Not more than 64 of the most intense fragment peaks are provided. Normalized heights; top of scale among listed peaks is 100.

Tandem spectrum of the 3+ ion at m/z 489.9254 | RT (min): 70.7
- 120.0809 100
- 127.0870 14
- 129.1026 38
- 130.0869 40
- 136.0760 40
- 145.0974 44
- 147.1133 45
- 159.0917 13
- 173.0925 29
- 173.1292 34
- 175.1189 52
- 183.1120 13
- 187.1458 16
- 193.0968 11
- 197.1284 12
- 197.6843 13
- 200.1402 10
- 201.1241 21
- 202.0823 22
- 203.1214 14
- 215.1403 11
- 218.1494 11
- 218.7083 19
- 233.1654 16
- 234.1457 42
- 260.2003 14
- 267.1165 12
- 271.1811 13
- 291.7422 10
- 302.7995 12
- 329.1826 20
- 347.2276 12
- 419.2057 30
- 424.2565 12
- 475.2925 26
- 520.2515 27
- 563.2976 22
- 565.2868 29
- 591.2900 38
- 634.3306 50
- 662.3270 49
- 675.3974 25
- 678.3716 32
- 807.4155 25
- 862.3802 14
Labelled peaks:
* 120.08 = immonium F
* 129.10 = y1-H2O+
* 130.09 = y1-NH3+
* 145.10 = TA-CO internal
* 147.11 = y1+
* 173.09 = TA internal
* 201.12 = y4-NH3++
* 234.15 = y2+
* 329.18 = SIGA internal
* 347.23 = y3+
* 419.21 = b3+
* 475.29 = y5+
* 520.25 = b4+
* 563.30 = a5+
* 591.29 = b5+
* 634.33 = a6+
* 662.33 = b6+
* 675.40 = y7+
* 862.38 = b8-H2O+
Shortlist:
- RFDTAAMSIGALSK, firm, 99%
Modified residues: none
Calculated mass: 1466.7551 Da
Bonds covered: 9 of 13
Order not fixed by the main ion series: R1-D3, S8-I9, G10-A11

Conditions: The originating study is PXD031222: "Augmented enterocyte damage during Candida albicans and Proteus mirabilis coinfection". Species listed for the study: Candida albicans and Proteus mirabilis HI4320. Conditions of this sample: strain: HI4320; medium: KBM cell culture medium; treatment: none (unconditioned medium); time: 5 h. Proteolysis: trypsin. Mass spectrometer: Q Exactive HF.